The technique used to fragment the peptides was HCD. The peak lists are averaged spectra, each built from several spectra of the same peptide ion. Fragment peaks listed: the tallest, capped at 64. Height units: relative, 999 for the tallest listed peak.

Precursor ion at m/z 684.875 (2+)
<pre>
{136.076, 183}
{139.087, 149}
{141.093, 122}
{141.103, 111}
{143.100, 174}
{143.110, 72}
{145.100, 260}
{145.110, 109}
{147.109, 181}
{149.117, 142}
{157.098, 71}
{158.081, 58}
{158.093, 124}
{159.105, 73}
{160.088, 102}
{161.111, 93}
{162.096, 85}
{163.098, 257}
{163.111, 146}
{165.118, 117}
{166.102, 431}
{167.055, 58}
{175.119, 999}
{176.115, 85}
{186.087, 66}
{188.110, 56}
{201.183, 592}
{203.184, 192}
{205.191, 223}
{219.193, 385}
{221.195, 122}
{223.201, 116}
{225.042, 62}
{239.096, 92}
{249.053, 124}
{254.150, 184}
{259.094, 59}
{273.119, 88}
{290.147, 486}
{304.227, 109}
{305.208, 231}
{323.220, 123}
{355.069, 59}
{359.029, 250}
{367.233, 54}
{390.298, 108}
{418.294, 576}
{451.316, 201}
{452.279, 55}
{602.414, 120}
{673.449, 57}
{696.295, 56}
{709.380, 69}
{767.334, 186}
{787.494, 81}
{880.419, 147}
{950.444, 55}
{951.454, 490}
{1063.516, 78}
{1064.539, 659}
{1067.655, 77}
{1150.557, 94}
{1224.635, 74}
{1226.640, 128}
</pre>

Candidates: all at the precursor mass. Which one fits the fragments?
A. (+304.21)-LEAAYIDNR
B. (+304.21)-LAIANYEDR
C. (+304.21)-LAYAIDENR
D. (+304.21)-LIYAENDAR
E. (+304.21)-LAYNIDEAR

Option B: (+304.21)-LAIANYEDR. Matched fragment ions of the b and y series: 3 for A, 10 for B, 4 for C, 3 for D and 4 for E.

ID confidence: very strong
Matched peaks:
m/z 175.119: y1
m/z 290.147: y2
m/z 696.295: y5
m/z 767.334: y6
m/z 880.419: y7
m/z 951.454: y8
m/z 418.294: b1
m/z 602.414: b3
m/z 673.449: b4
m/z 787.494: b5
m/z 158.093: y1-NH3
m/z 273.119: y2-NH3
m/z 390.298: a1
m/z 136.076: Imm-Y
m/z 305.208: cleaved tag